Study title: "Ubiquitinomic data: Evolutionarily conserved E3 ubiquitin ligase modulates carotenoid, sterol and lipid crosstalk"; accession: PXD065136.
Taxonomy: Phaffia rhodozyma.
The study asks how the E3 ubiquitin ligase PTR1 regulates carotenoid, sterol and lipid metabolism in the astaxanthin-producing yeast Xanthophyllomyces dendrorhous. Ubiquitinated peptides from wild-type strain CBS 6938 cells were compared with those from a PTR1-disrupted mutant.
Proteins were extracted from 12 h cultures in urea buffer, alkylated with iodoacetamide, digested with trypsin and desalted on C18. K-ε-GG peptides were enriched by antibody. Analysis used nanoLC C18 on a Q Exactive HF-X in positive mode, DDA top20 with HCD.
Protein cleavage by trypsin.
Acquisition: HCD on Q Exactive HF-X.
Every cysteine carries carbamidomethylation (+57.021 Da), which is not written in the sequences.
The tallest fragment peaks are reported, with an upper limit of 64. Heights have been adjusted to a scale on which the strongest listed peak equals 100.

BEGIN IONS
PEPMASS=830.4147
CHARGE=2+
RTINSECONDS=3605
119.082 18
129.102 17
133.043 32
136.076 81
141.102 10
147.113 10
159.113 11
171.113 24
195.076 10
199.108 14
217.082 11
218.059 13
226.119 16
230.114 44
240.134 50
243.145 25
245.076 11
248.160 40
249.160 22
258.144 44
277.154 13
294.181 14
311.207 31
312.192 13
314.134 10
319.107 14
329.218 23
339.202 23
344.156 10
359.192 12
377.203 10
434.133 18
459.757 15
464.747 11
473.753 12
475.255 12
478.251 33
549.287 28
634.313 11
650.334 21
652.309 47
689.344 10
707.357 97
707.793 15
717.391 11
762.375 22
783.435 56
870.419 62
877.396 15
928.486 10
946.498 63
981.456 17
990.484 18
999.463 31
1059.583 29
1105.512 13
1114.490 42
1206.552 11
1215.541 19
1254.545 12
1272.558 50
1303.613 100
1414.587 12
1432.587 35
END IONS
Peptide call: LGSVPTDLDQATGTER
Confidence: 0.99
Close rivals: n/a
Mods: none
Chemical formula: C68H114N20O28
Error: +2.2 ppm
Cleavages seen: 9 of 15
Protein: Cytochrome c oxidase, subunit Vb/COX4 (A0A0F7SPJ0)
Position in protein: 62-77
Species: Phaffia rhodozyma
Observed mass: 1658.815 Da
Residues the ladder does not order: L1-G2, A11-R16
Peak labels: 171.113 (b2), 240.134 (b3-H2O), 258.144 (b3), 314.134 (int. PTD), 339.202 (b4-H2O), 634.313 (y6), 652.309 (y12^2+), 762.375 (y7), 877.396 (y8), 990.484 (y9), 1105.512 (y10), 1206.552 (y11), 1303.613 (y12)
Likely co-fragmented peptide: TQNKPTIYICGTDEYGTATETK (3+, m/z 831.06): 147.113 (y1), 230.114 (b2), 248.160 (y2), 344.156 (b3), 377.203 (y3), 478.251 (y4), 549.287 (y5), 650.334 (y6), 707.357 (y7), 783.435 (b7), 870.419 (y8), 946.498 (b8), 999.463 (y9), 1059.583 (b9), 1114.490 (y10), 1215.541 (y11), 1272.558 (y12), 1432.587 (y13)